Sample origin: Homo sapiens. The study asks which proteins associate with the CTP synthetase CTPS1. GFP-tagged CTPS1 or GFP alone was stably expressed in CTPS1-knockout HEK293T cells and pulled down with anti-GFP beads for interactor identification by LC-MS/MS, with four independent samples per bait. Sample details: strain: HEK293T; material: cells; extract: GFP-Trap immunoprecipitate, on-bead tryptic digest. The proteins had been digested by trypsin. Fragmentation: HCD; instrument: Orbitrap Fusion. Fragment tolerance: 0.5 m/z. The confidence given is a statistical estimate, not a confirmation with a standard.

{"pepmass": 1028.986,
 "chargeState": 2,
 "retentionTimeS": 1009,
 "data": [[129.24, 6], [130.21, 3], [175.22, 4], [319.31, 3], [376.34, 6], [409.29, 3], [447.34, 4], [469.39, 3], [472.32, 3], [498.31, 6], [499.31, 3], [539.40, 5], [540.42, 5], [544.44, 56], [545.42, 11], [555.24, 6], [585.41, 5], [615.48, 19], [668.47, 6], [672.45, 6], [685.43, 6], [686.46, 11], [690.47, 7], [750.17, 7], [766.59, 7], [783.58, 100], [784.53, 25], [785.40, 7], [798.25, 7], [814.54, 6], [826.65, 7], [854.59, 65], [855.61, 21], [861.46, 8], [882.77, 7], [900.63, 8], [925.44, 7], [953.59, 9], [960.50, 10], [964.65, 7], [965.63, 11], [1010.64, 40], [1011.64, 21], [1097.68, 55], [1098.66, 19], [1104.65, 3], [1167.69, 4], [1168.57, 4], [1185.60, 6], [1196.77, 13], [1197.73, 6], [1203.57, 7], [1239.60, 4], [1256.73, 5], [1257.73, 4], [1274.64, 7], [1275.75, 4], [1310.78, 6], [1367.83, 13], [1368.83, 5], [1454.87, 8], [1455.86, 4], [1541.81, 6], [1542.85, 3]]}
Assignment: GAEGGGSSSGNVSGVAPAAPAGGSR (confidence 0.99)
Modified residues: none; Chemical formula: C81H133N29O34; Calculated monoisotopic mass: 2055.9570 Da; Intensity explained: 85%; Bond coverage: 19 of 24; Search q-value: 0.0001; Species: Homo sapiens; Observed mass: 2055.957 Da
Annotation: 175.22 [y1 +R], 319.31 [y3 +GS], 376.34 [y4 +G], 447.34 [y5 +A], 544.44 [y6 +P], 615.48 [y7 +A], 686.46 [y8 +A], 783.58 [y9 +P], 854.59 [y10 +A], 953.59 [y11 +V], 1010.64 [y12 +G], 1097.68 [y13 +S], 1196.77 [y14 +V], 1310.78 [y15 +N], 1367.83 [y16 +G], 1454.87 [y17 +S], 1541.81 [y18 +S], 900.63 [y22++], 129.24 [b2 +GA], 690.47 [b9], 861.46 [b11 +GN], 960.50 [b12 +V], 1104.65 [b14 +SG], 1203.57 [b15 +V], 1274.64 [b16 +A], 668.47 [y8-H2O], 766.59 [y9-NH3], 540.42 [y13-H2O++], 498.31 [b7-H2O], 585.41 [b8-H2O], 672.45 [b9-H2O], 1185.60 [b15-H2O], 1256.73 [b16-H2O], 545.42 [y6 iso1], 784.53 [y9 iso1], 855.61 [y10 iso1], 1011.64 [y12 iso1], 1098.66 [y13 iso1], 1197.73 [y14 iso1], 1275.75 [b16 iso1], 1368.83 [y16 iso1], 1455.86 [y17 iso1], 1542.85 [y18 iso1]